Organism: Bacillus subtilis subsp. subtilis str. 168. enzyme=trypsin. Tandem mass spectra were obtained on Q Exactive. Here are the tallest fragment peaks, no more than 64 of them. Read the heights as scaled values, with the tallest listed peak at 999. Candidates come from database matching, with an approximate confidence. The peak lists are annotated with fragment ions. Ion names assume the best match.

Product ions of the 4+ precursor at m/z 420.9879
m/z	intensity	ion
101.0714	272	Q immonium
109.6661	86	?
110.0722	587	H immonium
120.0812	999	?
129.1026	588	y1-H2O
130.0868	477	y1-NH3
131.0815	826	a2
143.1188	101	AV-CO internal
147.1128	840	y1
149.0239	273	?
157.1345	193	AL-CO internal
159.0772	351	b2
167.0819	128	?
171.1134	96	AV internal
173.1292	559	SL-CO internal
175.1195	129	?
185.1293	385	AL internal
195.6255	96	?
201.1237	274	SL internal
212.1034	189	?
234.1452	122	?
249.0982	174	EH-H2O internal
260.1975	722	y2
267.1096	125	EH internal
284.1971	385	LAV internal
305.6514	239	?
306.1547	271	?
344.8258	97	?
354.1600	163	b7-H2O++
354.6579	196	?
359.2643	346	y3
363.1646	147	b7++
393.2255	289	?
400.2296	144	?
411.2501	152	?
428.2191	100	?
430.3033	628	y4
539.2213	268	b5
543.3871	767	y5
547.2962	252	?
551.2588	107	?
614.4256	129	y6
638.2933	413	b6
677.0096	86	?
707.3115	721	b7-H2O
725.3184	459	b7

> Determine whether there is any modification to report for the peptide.
No, nothing to report.

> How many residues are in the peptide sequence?
It has 16 residues.

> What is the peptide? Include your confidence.
SAEHNVSLQTALAVIK
Probability correct: 99%
Lower-ranked matches: none in contention

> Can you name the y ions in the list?
y1, y2, y3, y4, y5 and y6.